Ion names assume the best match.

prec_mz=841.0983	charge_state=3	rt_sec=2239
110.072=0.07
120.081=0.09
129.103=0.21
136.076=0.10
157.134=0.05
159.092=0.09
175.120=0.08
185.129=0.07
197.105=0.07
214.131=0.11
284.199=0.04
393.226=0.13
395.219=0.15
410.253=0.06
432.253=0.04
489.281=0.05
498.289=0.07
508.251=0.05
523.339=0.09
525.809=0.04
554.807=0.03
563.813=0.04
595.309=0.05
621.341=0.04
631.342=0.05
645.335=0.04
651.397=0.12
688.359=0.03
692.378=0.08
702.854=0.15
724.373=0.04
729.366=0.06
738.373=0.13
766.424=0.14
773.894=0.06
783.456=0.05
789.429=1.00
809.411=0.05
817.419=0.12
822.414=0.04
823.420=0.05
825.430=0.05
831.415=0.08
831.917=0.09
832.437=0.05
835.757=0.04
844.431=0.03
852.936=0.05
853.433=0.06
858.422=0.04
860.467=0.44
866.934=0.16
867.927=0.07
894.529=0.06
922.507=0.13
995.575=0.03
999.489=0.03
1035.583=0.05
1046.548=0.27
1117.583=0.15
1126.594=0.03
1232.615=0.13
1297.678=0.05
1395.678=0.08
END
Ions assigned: 175.120 = y1; 393.226 = y3; 508.251 = y4; 621.341 = y5; 692.378 = y6; 789.429 = y7; 395.219 = y7²⁺; 860.467 = y8; 1046.548 = y9; 1117.583 = y10; 1232.615 = y11; 1395.678 = y12; 214.131 = b2; 410.253 = b4; 523.339 = b5; 651.397 = b6; 766.424 = b7; 894.529 = b8; 995.575 = b9; 498.289 = b9²⁺; 563.813 = b10²⁺; 645.335 = b11²⁺; 702.854 = b12²⁺; 738.373 = b13²⁺; 831.415 = b14²⁺; 866.934 = b15²⁺; 197.105 = b2-NH3; 489.281 = b9-H2O²⁺; 554.807 = b10-H2O²⁺; 729.366 = b13-H2O²⁺; 822.414 = b14-H2O²⁺; 858.422 = b15-NH3²⁺; 157.134 = int. AL-CO; 185.129 = int. AL; 120.081 = F immonium; 136.076 = Y immonium; 159.092 = W immonium; 831.917 = b14²⁺ 13C
Proposed peptides:
- GRPVLQDKTMYDAWAPALDAFR [99%]
Chemical formula: C114H173N31O32S; Monoisotopic mass: 2520.2584 Da; Precursor mass error: +5.8 ppm; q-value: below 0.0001; Protein match: DAK2 domain protein (DVU_0980, Q72DE9); Residues: 121-142; Protein's organism: Nitratidesulfovibrio vulgaris; Measured neutral mass: 2520.273 Da

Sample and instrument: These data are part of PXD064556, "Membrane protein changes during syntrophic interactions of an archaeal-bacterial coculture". The study's record names Nitratidesulfovibrio vulgaris str. Hildenborough and Methanococcus maripaludis S2. Recorded for this sample: material: whole cells; medium: CCMA medium, anaerobic, 37 °C; time: stationary phase. Proteins were cut into peptides with trypsin. MS/MS on Orbitrap Exploris 480, fragmentation by HCD.